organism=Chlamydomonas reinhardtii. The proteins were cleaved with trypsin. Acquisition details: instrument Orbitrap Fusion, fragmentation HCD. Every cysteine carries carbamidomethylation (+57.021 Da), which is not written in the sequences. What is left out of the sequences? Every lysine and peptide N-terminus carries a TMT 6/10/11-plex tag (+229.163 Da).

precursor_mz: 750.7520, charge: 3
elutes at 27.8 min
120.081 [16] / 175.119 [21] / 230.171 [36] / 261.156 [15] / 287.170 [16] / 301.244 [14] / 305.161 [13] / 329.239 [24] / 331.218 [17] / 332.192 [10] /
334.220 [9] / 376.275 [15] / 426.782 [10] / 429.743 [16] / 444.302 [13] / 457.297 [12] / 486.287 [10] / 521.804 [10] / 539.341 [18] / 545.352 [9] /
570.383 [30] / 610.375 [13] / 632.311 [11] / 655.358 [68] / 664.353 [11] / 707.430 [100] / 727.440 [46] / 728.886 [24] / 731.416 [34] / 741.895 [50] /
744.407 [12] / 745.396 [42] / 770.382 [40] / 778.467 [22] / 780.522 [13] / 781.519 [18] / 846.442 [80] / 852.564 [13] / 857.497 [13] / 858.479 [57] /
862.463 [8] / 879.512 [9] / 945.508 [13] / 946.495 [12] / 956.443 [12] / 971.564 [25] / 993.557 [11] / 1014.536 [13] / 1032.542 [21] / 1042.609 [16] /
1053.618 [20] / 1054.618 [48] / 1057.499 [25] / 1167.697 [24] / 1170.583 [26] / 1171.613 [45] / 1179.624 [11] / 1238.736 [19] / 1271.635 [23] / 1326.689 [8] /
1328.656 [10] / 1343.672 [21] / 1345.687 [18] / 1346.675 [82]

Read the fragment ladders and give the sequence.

Neutral precursor mass: 2249.234 Da, from m/z 750.7520 at charge 3+.

y series, read from the C-terminus, starting from water plus a proton (19.018):
y1 376.275: +357.257 = K(+229.16)
y2 539.341: +163.066 = Y
y3 610.375: +71.034 = A
y4 707.430: +97.055 = P
y5 778.467: +71.037 = A
y6 879.512: +101.045 = T
y7 993.557: +114.045 = N
Remaining mass between the last y ion and MH+: 1256.68 = an unassigned stretch

b ladder as read from the N-terminus, with a proton (1.007) as the base:
b? 632.311: +631.304 = an unassigned stretch
b? 745.396: +113.085 = L/I
b? 858.479: +113.083 = L/I
b? 971.564: +113.085 = L/I
b? 1042.609: +71.045 = A

The complement of y 993.557 lies 215.08 from b 1042.609: perhaps N + T, or Q + S (order unknown)

Partial sequence: [631.304]LLLA[215.08]NTAPAYK. L = Leu or Ile.

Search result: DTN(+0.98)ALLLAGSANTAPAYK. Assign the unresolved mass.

631.304: (+229.16)-DTN(+0.98)A, 631.302 by calculation
215.08: GSA, 215.091 by calculation
Calculated mass 2249.231 Da; observed 2249.234 Da.

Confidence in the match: 95%
Fragment matches: {"230.171": "cleaved tag", "376.275": "y(1)", "539.341": "y(2)", "610.375": "y(3)", "632.311": "b(4)", "707.430": "y(4)", "745.396": "b(5)", "778.467": "y(5)", "858.479": "b(6)", "879.512": "y(6)", "971.564": "b(7)", "993.557": "y(7)", "1042.609": "b(8)"}